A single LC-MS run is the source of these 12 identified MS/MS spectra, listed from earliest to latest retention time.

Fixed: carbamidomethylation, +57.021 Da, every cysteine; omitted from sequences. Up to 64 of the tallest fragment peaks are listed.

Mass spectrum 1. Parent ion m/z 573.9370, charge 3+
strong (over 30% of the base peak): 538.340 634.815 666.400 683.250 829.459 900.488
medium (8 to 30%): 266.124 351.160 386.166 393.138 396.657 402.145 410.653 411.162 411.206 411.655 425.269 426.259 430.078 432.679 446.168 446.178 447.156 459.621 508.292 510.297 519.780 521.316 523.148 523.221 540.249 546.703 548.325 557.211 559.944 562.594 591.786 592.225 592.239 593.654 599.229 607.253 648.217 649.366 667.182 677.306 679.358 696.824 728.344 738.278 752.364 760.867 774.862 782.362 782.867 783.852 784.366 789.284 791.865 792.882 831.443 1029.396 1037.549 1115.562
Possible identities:
* HQADACHAYQIIHR (prob. 99%)
Bond coverage: 9 of 13 | Order not shown by the fragments: A3-D4, I11-R14
Labelled peaks: 538.340 y4+, 666.400 y5+, 829.459 y6+, 900.488 y7+, 1037.549 y8+, 634.815 y10++, 791.865 y13++, 266.124 b2+, 523.221 b5+, 683.250 b6+, 410.653 b7++, 446.178 b8++, 521.316 y4-NH3+, 649.366 y5-NH3+, 782.867 y13-H2O++, 402.145 b7-NH3++, 386.166 int. QADA

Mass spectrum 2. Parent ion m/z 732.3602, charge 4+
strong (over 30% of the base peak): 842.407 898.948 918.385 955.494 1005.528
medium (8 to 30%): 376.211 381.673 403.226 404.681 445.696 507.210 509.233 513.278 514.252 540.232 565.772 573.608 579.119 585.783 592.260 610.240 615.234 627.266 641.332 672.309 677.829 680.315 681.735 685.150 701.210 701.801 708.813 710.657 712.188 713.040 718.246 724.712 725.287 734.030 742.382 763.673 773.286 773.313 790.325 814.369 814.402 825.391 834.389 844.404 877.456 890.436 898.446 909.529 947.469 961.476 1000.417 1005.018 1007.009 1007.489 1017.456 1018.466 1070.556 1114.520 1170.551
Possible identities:
* SQAPENYQVLLGNTQLYHQTQHTQK (prob. 90%)
Bond coverage: 12 of 24 | Order not shown by the fragments: S1-N6, G12-L16, H18-Q19, T23-K25
Labelled peaks: 376.211 y3+, 513.278 y4+, 641.332 y5+, 742.382 y6+, 1007.489 y8+, 1170.551 y9+, 585.783 y9++, 842.407 y14++, 898.948 y15++, 955.494 y16++, 1005.018 y17++, 713.040 y18+++, 627.266 b6+, 790.325 b7+, 918.385 b8+, 1017.456 b9+, 890.436 y15-NH3++, 610.240 b6-NH3+, 773.313 b7-NH3+, 1000.417 b9-NH3+, 1005.528 y17++ 13C

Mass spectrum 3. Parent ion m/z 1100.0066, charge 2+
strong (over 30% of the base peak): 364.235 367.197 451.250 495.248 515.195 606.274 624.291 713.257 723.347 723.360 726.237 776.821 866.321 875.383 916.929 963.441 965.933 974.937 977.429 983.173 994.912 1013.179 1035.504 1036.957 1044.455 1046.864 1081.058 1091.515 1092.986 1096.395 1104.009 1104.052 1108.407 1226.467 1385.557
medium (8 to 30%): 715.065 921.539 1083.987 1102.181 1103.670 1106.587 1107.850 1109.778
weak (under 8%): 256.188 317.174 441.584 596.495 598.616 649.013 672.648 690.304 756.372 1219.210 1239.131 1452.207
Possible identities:
* LHLSPEQCSNFYVEQYGK (prob. 90%)
Bond coverage: 6 of 17 | Order not shown by the fragments: L1-H2, S4-Y12, Y16-K18
Labelled peaks: 367.197 y3+, 495.248 y4+, 624.291 y5+, 723.360 y6+, 974.937 y16++, 364.235 b3+, 916.929 b15++, 965.933 y16-H2O++, 1091.515 prec-NH3++

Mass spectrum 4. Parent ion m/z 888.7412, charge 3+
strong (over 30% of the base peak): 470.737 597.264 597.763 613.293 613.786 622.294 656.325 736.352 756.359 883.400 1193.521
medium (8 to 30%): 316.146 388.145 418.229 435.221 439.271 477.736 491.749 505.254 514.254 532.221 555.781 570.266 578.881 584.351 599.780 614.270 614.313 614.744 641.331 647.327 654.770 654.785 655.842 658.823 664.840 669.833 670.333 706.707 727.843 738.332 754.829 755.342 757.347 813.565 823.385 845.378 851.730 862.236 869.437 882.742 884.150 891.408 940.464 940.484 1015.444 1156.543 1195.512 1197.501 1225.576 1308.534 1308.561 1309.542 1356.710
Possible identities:
* RGPGVSSDIASESIDPSDEEAFSSPK (prob. 90%)
Bond coverage: 10 of 25 | Order not shown by the fragments: R1-S7, P16-F22, S23-K26
Labelled peaks: 418.229 y4+, 1193.521 y11+, 597.264 y11++, 1308.561 y12+, 654.785 y12++, 754.829 y14++, 641.331 b7+, 756.359 b8+, 869.437 b9+, 435.221 b9++, 940.484 b10+, 470.737 b10++, 514.254 b11++, 1156.543 b12+, 622.294 b13++, 736.352 b15++, 738.332 b8-H2O+, 505.254 b11-H2O++, 570.266 b12-NH3++, 1225.576 b13-H2O+, 613.293 b13-H2O++, 613.786 b13-NH3++, 669.833 b14-H2O++, 670.333 b14-NH3++, 727.843 b15-NH3++, 882.742 prec-H2O+++, 316.146 int. SDI, 597.763 y11++ 13C

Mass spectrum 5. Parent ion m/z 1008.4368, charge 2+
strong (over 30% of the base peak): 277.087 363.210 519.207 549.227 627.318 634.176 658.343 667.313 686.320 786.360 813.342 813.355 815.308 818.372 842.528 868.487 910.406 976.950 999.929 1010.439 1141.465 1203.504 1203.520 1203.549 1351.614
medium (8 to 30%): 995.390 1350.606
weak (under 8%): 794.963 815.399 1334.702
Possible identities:
* EM[Oxidation]ELFFPSSGGCGPANTAK (prob. 90%)
Bond coverage: 8 of 18 | Order not shown by the fragments: E1-M2, E3-L4, S8-G10, G13-K19
Labelled peaks: 658.343 y7+, 818.372 y8+, 1203.549 y13+, 1350.606 y14+, 277.087 b2+, 519.207 b4+, 813.355 b6+, 910.406 b7+, 1141.465 b10+, 999.929 prec-NH3++, 1351.614 y14+ 13C

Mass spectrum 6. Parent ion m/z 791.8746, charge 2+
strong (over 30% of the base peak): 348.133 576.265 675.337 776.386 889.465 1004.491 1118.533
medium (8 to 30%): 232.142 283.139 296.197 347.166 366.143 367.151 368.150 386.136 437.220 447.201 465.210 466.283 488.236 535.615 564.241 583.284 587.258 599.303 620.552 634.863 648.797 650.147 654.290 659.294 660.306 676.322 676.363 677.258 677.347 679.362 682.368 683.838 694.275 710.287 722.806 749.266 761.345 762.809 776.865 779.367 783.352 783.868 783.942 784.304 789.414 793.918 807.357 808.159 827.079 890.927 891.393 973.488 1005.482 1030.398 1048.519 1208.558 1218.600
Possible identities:
* MSFVNDLTVTQDGR (prob. 99%)
Bond coverage: 9 of 13 | Order not shown by the fragments: M1-F3, T10-Q11, G13-R14
Labelled peaks: 232.142 y2+, 347.166 y3+, 576.265 y5+, 675.337 y6+, 776.386 y7+, 889.465 y8+, 1004.491 y9+, 1118.533 y10+, 366.143 b3+, 465.210 b4+, 694.275 b6+, 807.357 b7+, 348.133 b3-H2O+, 447.201 b4-H2O+, 677.258 b6-NH3+, 891.393 b8-NH3+, 1218.600 b11-H2O+, 437.220 a4+, 779.367 a7+, 783.352 prec-NH3++

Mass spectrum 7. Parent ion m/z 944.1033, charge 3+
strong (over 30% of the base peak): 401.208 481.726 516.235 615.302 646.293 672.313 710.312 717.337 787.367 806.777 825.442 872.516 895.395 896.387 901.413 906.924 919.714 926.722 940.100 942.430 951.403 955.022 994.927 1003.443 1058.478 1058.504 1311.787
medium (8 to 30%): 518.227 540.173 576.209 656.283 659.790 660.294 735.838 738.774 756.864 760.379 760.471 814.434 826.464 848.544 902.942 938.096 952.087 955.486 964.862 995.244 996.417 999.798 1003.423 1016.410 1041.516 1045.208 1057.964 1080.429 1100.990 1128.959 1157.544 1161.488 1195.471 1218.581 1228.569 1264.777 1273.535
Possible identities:
* KYPEAQTENQEIGWDSEPLVDPER (prob. 90%)
Bond coverage: 8 of 23 | Order not shown by the fragments: K1-Q6, T7-E8, N9-E11, I12-D15, S16-E17, P18-L19, P22-R24
Labelled peaks: 401.208 y3+, 516.235 y4+, 615.302 y5+, 825.442 y7+, 1041.516 y9+, 756.864 y13++, 942.430 y16++, 717.337 b6+, 659.790 b11++, 895.395 b15++, 1003.443 b17++, 735.838 b13-H2O++, 994.927 b17-NH3++, 938.096 prec-H2O+++, 656.283 int. PEAQTE, 660.294 b11++ 13C

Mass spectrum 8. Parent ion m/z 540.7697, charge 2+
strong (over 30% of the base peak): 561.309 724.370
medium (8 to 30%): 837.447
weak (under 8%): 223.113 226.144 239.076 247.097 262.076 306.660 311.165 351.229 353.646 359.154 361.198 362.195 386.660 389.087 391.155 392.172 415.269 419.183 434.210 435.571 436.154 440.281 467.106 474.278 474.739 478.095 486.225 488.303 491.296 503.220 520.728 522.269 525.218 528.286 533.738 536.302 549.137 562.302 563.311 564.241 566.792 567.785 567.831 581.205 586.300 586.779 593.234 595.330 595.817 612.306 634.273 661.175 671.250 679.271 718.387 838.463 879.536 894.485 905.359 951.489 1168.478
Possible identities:
* EGGIYSLWR (prob. 99%)
Bond coverage: 7 of 8 | Order not shown by the fragments: W8-R9
Labelled peaks: 361.198 y2+, 474.278 y3+, 561.309 y4+, 724.370 y5+, 837.447 y6+, 894.485 y7+, 951.489 y8+

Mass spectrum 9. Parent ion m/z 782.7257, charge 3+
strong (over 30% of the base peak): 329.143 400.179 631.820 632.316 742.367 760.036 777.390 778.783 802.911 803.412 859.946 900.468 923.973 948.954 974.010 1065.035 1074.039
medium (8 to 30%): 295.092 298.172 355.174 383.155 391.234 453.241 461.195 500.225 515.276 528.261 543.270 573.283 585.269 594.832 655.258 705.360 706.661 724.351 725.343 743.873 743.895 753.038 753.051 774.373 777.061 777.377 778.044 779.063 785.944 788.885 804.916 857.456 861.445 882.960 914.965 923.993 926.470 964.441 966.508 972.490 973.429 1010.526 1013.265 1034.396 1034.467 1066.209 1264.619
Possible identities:
* AQEATQLTQLPHFQYQAIMK (prob. 90%)
Bond coverage: 6 of 19 | Order not shown by the fragments: A1-Q2, T5-L7, T8-L10, P11-A17, I18-K20
Labelled peaks: 391.234 y3+, 631.820 y10++, 802.911 y13++, 974.010 y16++, 1074.039 y18++, 329.143 b3+, 400.179 b4+, 742.367 b7+, 743.873 y12-NH3++, 914.965 y15-NH3++, 1065.035 y18-H2O++, 383.155 b4-NH3+, 724.351 b7-H2O+, 725.343 b7-NH3+, 788.885 b14-NH3++, 777.061 prec-NH3+++, 777.390 prec-NH3+++ 13C, 803.412 y13++ 13C

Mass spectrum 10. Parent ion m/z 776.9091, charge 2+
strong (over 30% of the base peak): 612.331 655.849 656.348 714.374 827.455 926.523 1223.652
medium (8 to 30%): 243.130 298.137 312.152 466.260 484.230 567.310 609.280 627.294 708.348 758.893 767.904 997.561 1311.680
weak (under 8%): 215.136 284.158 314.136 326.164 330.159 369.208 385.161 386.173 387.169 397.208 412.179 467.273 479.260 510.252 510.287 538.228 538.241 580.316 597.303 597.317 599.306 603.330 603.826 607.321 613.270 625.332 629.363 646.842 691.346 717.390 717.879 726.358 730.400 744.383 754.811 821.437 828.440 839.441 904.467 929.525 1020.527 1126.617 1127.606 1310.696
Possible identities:
* ELSPEAVLFTYVGK (prob. 99%)
Bond coverage: 8 of 13 | Order not shown by the fragments: E1-L2, P4-E5, Y11-K14
Labelled peaks: 466.260 y4+, 567.310 y5+, 714.374 y6+, 827.455 y7+, 926.523 y8+, 997.561 y9+, 1223.652 y11+, 612.331 y11++, 1310.696 y12+, 655.849 y12++, 243.130 b2+, 330.159 b3+, 627.294 b6+, 726.358 b7+, 839.441 b8+, 603.330 y11-H2O++, 603.826 y11-NH3++, 646.842 y12-H2O++, 312.152 b3-H2O+, 538.241 b5-H2O+, 609.280 b6-H2O+, 708.348 b7-H2O+, 821.437 b8-H2O+, 215.136 a2+, 767.904 prec-H2O++, 298.137 int. PEA, 510.287 int. PEAVL, 656.348 y12++ 13C

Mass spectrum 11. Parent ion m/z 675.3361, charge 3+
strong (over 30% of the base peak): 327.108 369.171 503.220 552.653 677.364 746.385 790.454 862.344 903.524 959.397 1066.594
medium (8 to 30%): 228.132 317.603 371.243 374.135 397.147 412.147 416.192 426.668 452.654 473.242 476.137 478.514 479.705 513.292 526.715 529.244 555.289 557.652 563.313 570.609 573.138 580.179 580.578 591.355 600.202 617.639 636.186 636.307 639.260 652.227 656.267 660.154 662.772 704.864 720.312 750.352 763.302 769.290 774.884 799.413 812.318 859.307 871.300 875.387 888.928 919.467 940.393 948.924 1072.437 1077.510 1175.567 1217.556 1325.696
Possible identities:
* NLNEETQEYILNLFQR (prob. 90%)
Bond coverage: 5 of 15 | Order not shown by the fragments: N1-L2, N3-E8, N12-R16
Labelled peaks: 677.364 y5+, 790.454 y6+, 903.524 y7+, 1066.594 y8+, 228.132 b2+, 812.318 b7-NH3+, 940.393 b8-H2O+

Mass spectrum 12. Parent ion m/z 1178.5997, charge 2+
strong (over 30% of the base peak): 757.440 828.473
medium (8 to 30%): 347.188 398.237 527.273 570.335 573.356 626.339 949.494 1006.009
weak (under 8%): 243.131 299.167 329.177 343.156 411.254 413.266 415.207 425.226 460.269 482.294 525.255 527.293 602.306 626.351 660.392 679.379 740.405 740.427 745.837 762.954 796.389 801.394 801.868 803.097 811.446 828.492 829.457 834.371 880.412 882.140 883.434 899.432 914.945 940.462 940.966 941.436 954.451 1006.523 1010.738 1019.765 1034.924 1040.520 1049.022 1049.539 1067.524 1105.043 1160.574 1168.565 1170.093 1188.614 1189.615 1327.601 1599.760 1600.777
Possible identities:
* ALNVEPDGTGLTCSLAPSIISQL (prob. 99%)
Bond coverage: 13 of 22 | Order not shown by the fragments: A1-N3, P6-G8, T9-G10, C13-L15, S21-L23
Labelled peaks: 347.188 y3+, 460.269 y4+, 573.356 y5+, 660.392 y6+, 757.440 y7+, 828.492 y8+, 1188.614 y11+, 299.167 b3+, 398.237 b4+, 527.273 b5+, 796.389 b8+, 954.451 b10+, 1067.524 b11+, 1168.565 b12+, 1599.760 b16+, 243.131 y2-NH3+, 329.177 y3-H2O+, 740.427 y7-NH3+, 811.446 y8-NH3+, 880.412 b9-NH3+, 1049.539 b11-H2O+, 1170.093 prec-NH3++, 343.156 int. NVE, 411.254 int. PSII, 1189.615 y11+ 13C, 1600.777 b16+ 13C

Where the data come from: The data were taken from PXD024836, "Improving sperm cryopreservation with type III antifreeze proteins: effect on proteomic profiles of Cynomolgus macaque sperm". Sample details: organism: Macaca fascicularis; material: sperm. Enzymatic digestion was performed using trypsin. Instrument for these spectra: timsTOF Pro.